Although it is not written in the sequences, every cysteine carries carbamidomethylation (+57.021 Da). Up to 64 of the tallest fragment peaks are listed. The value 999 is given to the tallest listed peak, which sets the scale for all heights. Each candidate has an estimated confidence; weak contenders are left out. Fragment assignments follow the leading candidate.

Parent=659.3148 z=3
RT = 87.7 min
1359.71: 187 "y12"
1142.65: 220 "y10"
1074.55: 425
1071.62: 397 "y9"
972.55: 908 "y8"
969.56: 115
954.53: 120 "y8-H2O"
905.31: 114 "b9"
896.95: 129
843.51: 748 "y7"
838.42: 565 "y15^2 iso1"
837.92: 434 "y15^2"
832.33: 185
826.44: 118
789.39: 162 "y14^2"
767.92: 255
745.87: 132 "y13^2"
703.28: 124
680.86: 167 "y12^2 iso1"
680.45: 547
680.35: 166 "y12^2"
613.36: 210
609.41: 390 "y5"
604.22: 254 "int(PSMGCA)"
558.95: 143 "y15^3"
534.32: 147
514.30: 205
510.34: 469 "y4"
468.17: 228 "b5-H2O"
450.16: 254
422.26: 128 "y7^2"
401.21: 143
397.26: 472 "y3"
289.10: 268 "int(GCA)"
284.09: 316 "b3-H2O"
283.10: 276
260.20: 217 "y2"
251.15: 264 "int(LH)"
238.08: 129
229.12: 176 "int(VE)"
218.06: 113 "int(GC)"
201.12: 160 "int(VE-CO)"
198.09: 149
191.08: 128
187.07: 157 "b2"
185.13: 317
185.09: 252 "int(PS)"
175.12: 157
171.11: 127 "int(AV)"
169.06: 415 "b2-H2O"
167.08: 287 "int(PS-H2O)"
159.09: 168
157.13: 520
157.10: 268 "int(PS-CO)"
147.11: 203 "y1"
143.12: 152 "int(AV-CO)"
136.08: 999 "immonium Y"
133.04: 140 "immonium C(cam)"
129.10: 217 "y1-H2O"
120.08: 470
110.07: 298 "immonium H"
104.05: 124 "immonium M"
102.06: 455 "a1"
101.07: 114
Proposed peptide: EGN[Deamidated]PSMGCAVEYAVLHLK
Match probability: 0.90
Runners-up: EGNPSMGCAVEYAVLHLK picked at isotope +1 (prob. 0.05)
Either deamidation, or the instrument picked a heavier isotope.
Modified residues: deamidation on N3
Formula: C85H134N22O28S2
Calculated monoisotopic mass: 1974.9179 Da
Error: +2.3 ppm
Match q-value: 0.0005
Measured neutral mass: 1974.923 Da
Order taken from the database: E1-G2, G7-C8, Y12-A13

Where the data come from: Biological source: Marchantia polymorpha. Sample conditions: run type: fraction series; material: thallus with rhizoids; pooled conditions: Tak-1, Tak-2, Mpfer-1, Mpmri-1; extract: strong cation exchange fractionation; fraction: SCX fraction 8. Enzymatic digestion was performed using trypsin. Fragmentation by HCD; spectra measured on Q Exactive Plus.